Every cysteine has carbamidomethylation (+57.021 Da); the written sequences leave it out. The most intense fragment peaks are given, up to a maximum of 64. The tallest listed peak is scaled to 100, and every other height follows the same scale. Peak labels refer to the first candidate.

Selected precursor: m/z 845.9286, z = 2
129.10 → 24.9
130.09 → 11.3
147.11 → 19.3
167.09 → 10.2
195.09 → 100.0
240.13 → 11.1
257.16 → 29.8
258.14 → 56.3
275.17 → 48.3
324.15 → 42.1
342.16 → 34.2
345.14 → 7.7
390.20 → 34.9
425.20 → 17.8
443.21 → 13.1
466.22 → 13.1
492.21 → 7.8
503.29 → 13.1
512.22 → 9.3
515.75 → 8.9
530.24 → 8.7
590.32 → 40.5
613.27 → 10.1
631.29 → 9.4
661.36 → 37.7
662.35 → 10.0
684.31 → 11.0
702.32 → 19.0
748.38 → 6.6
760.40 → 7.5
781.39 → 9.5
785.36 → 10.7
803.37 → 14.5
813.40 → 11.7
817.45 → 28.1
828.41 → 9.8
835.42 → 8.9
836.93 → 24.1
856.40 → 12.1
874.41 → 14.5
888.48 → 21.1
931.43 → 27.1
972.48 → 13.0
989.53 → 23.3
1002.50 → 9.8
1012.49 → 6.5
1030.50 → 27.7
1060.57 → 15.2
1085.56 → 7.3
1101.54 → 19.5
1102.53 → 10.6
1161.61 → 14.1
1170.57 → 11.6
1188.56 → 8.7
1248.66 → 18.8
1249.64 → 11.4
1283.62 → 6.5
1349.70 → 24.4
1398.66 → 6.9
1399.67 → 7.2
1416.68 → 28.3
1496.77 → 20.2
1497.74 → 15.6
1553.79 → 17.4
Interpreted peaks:
| m/z | ion |
|---|---|
| 195.09 | b2+ |
| 258.14 | y2-NH3+ |
| 275.17 | y2+ |
| 324.15 | b3-H2O+ |
| 590.32 | y5+ |
| 661.36 | y6+ |
| 390.20 | y3+ |
| 342.16 | b3+ |
| 257.16 | y2-H2O+ |
| 1416.68 | b15+ |
| 817.45 | y8+ |
| 1030.50 | b11+ |
| 931.43 | b10+ |
| 129.10 | y1-H2O+ |
| 1349.70 | y14+ |
| 836.93 | precursor-H2O++ |
| 989.53 | y10+ |
| 888.48 | y9+ |
| 1496.77 | y15+ |
| 1101.54 | b12+ |
| 147.11 | y1+ |
| 702.32 | b7+ |
| 1248.66 | y13+ |
| 425.20 | b4-H2O+ |
| 1553.79 | y16+ |
| 1060.57 | y11+ |
| 803.37 | b8+ |
| 874.41 | b9+ |
| 1161.61 | y12+ |
| 466.22 | b10++ |
| 443.21 | b4+ |
| 503.29 | y4+ |
| 856.40 | b9-H2O+ |
| 1170.57 | b13-H2O+ |
| 130.09 | y1-NH3+ |
| 684.31 | b7-H2O+ |
| 785.36 | b8-H2O+ |
| 167.09 | a2+ |
| 613.27 | b6-H2O+ |
| 1002.50 | a11+ |
| 631.29 | b6+ |
| 512.22 | b5-H2O+ |
| 515.75 | b11++ |
| 1188.56 | b13+ |
| 530.24 | b5+ |
| 1399.67 | b15-H2O+ isotope |
| 1398.66 | b15-H2O+ |
| 1012.49 | b11-H2O+ |
Sequences that fit:
* HGFTSTATAGVASLDQK (near certain, 99%)
Modifications: none | Matched intensity: 87% | Cleavages seen: 16 of 16 | Precursor neutral mass: 1689.843 Da | Order not shown by the fragments: none

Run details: Taxon: Arabidopsis thaliana. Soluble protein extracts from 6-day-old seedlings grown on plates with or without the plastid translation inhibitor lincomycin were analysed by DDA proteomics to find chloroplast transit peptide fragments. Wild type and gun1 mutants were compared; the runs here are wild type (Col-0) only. Recorded for this sample: strain: Col-0; genotype: wild type; material: seedlings (cotyledons); treatment: lincomycin; time: 6 days after sowing; extract: soluble protein fraction. Digestion was done with trypsin. The instrument used was Q Exactive.